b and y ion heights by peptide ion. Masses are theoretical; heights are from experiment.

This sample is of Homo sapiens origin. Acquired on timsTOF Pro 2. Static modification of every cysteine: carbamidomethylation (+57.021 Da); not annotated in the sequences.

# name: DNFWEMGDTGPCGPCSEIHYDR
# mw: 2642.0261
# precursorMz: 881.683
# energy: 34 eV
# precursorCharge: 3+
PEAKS
230.077;18 [b(2)]
290.146;16 [y(2)]
377.146;98 [b(3)]
416.701;7 [y(6)^2]
453.209;23 [y(3)]
460.217;7 [y(7)^2]
540.232;20 [y(8)^2]
563.225;55 [b(4)]
588.759;44 [y(9)^2]
590.268;20 [y(4)]
617.269;30 [y(10)^2]
692.267;92 [b(5)]
697.285;16 [y(11)^2]
703.352;17 [y(5)]
745.811;16 [y(12)^2]
774.322;99 [y(13)^2]
823.308;38 [b(6)]
824.846;48 [y(14)^2]
832.395;6 [y(6)]
880.329;30 [b(7)]
882.359;56 [y(15)^2]
910.870;86 [y(16)^2]
919.427;12 [y(7)]
976.390;55 [y(17)^2]
995.356;13 [b(8)]
1040.911;100 [y(18)^2]
1079.458;11 [y(8)]
1096.404;37 [b(9)]
1133.951;62 [y(19)^2]
1153.426;4 [b(10)]
1176.510;29 [y(9)]
1177.451;15 [b(20)^2]
1207.485;43 [y(20)^2]
1233.532;17 [y(10)]
1250.478;13 [b(11)]
1393.562;10 [y(11)]
1410.509;10 [b(12)]
1490.615;6 [y(12)]
1547.637;9 [y(13)]
1648.684;7 [y(14)]

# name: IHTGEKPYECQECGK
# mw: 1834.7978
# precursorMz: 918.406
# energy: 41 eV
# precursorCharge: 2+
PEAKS
251.150;40 [b(2)]
352.198;64 [b(3)]
364.165;54 [y(3)]
493.208;82 [y(4)]
621.266;85 [y(5)]
666.357;100 [b(6)]
781.297;60 [y(6)]
910.339;80 [y(7)]
926.473;74 [b(8)]
1055.516;66 [b(9)]
1073.403;92 [y(8)]

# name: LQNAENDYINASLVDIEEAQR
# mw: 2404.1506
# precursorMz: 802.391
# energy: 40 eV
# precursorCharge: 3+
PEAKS
303.178;50 [y(2)]
374.215;55 [y(3)]
503.257;46 [y(4)]
556.273;24 [b(5)]
632.300;49 [y(5)]
745.384;39 [y(6)]
785.342;28 [b(7)]
860.411;100 [y(7)]
948.406;46 [b(8)]
959.479;55 [y(8)]
1061.490;42 [b(9)]
1072.563;36 [y(9)]
1159.595;17 [y(10)]
1175.533;14 [b(10)]
1333.602;23 [b(12)]
1344.675;19 [y(12)]

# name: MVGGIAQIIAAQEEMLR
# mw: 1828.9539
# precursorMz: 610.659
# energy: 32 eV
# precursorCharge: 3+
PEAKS
288.203;62 [y(2)]
403.197;80 [y(6)^2]
419.243;63 [y(3)]
438.716;27 [y(7)^2]
458.243;39 [b(5)]
529.280;77 [b(6)]
548.286;59 [y(4)]
587.318;22 [y(10)^2]
657.339;81 [b(7)]
677.329;52 [y(5)]
770.423;43 [b(8)]
771.919;9 [y(14)^2]
805.387;36 [y(6)]
876.424;39 [y(7)]
947.461;100 [y(8)]
954.544;60 [b(10)]
1060.546;44 [y(9)]
1173.630;37 [y(10)]

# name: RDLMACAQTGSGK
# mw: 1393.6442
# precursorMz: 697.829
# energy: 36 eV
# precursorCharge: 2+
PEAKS
385.219;38 [b(3)]
449.235;82 [y(5)]
516.260;66 [b(4)]
577.294;33 [y(6)]
587.297;42 [b(5)]
648.331;40 [y(7)]
747.328;4 [b(6)]
808.362;46 [y(8)]
818.365;33 [b(7)]
879.399;48 [y(9)]
946.423;100 [b(8)]
1104.492;16 [b(10)]

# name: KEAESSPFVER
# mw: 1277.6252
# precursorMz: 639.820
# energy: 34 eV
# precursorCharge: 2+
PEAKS
258.145;16 [b(2)]
304.162;23 [y(2)]
329.182;20 [b(3)]
403.230;16 [y(3)]
458.225;22 [b(4)]
545.257;21 [b(5)]
550.298;17 [y(4)]
632.289;27 [b(6)]
647.351;45 [y(5)]
729.341;22 [b(7)]
734.383;46 [y(6)]
821.415;89 [y(7)]
876.410;11 [b(8)]
950.458;48 [y(8)]
975.478;7 [b(9)]
1021.495;100 [y(9)]
1104.521;9 [b(10)]
1150.537;46 [y(10)]

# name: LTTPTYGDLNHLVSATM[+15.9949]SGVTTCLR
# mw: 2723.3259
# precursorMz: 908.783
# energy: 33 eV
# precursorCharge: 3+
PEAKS
514.287;58 [b(5)]
571.271;100 [y(10)^2]
650.305;77 [y(12)^2]
650.329;38 [y(5)]
713.372;82 [b(13)^2]
756.888;70 [b(14)^2]
792.407;62 [b(15)^2]
806.419;55 [y(7)]
893.451;55 [y(8)]
938.474;82 [y(17)^2]
988.475;73 [b(19)^2]
995.988;24 [y(18)^2]
1024.499;42 [y(19)^2]
1038.009;49 [b(20)^2]
1088.533;53 [b(21)^2]
1106.030;39 [y(20)^2]
1141.534;37 [y(10)]
1156.554;48 [y(21)^2]
1205.080;43 [y(22)^2]
1212.571;46 [y(11)]
1255.604;10 [y(23)^2]
1299.603;28 [y(12)]